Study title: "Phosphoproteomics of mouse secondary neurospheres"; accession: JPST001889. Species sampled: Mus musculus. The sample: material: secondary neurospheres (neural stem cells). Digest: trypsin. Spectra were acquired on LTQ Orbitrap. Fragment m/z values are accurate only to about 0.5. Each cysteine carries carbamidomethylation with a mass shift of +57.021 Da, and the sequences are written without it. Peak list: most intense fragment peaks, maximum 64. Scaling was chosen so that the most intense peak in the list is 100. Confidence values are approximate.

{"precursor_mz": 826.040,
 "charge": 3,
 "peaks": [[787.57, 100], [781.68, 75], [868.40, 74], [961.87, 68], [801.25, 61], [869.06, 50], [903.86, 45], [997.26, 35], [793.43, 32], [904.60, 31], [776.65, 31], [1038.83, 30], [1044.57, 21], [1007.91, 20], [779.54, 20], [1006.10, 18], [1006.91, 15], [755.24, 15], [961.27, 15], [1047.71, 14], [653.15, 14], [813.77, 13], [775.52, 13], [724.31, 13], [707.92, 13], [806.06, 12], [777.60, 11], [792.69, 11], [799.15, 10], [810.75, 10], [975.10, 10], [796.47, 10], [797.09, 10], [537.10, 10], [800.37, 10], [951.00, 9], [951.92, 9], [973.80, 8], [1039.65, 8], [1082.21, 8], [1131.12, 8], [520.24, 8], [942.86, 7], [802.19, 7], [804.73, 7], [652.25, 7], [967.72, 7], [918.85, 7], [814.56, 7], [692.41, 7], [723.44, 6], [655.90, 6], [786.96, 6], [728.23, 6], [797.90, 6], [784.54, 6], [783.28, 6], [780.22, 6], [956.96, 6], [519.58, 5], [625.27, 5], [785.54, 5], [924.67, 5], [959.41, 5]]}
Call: QSS(+79.97)TADAPEAQHEPGITITEWK
Reliability: 60%
Other contenders: QS(+79.97)STADAPEAQHEPGITITEWK (30%); QSST(+79.97)ADAPEAQHEPGITITEWK (10%)
Localization is not certain.
Taxon: Mus musculus
Observed mass: 2475.098 Da
Fragment annotation for the first candidate: b5-H2O 537.10, b6-NH3 653.15, y11^2 655.90, b13-H2O^2 707.92, b7-NH3 724.31, parent-H3PO4^3 793.43, b16-H3PO4^2 801.25, y15^2 868.40, y16^2 903.86, y17^2 961.87, y18^2 997.26, b19^2 1007.91, y9 1044.57, y19^2 1047.71, y20-H3PO4^2 1082.21, y20^2 1131.12